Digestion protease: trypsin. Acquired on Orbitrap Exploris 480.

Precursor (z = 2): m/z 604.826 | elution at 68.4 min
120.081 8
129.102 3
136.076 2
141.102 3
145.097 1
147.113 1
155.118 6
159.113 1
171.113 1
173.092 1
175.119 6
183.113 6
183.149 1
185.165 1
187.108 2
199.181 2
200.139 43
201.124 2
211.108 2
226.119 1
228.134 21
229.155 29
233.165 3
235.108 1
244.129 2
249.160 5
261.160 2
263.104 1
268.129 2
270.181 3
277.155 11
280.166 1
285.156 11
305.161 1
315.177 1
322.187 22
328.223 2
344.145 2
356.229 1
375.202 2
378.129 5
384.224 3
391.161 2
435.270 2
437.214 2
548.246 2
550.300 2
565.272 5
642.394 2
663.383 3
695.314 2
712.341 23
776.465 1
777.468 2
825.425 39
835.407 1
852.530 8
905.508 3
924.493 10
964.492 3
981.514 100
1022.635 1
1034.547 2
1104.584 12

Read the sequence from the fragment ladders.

With a charge of 2+, the precursor at m/z 604.826 amounts to 1207.637 Da as a neutral molecule.

The y ions, taken from the C-terminus, build up from water plus a proton (19.018):
y1 175.119: +156.101 = R
y2 322.187: +147.068 = F
y3 437.214: +115.027 = D
y4 565.272: +128.058 = Q
y5 712.341: +147.069 = F
y6 825.425: +113.084 = L/I
y7 924.493: +99.068 = V
y8 981.514: +57.021 = G
The last y ion falls 227.13 short of MH+, which corresponds to a mass that would fit A + R, or L/I + N, or Q + V

Stepping through the b ions from the N-terminus, beginning from a proton (1.007):
b2 228.134: +227.127 = a mass that would fit A + R, or L/I + N, or Q + V
b3 285.156: +57.022 = G
b4 384.224: +99.068 = V

From these steps alone: {227.127}GVLFQDFR. Leu and Ile weigh the same, so both are written L.

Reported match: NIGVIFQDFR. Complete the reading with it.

227.127 Da is NI, whose residues add up to 227.127.
Whole peptide: calculated 1207.635 Da, measured 1207.637.

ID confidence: 99%
Peak annotations: [(120.081, "imm(F)"), (171.113, "internal IG"), (175.119, "y1"), (200.139, "a2"), (211.108, "b2-NH3"), (228.134, "b2"), (233.165, "internal IF-CO"), (235.108, "internal DF-CO"), (261.160, "internal IF"), (263.104, "internal DF"), (268.129, "b3-NH3"), (270.181, "internal IGV"), (285.156, "b3"), (305.161, "y2-NH3"), (322.187, "y2"), (356.229, "a4"), (384.224, "b4"), (391.161, "internal FQD"), (437.214, "y3"), (548.246, "y4-NH3"), (565.272, "y4"), (695.314, "y5-NH3"), (712.341, "y5"), (825.425, "y6"), (924.493, "y7"), (964.492, "y8-NH3"), (981.514, "y8")]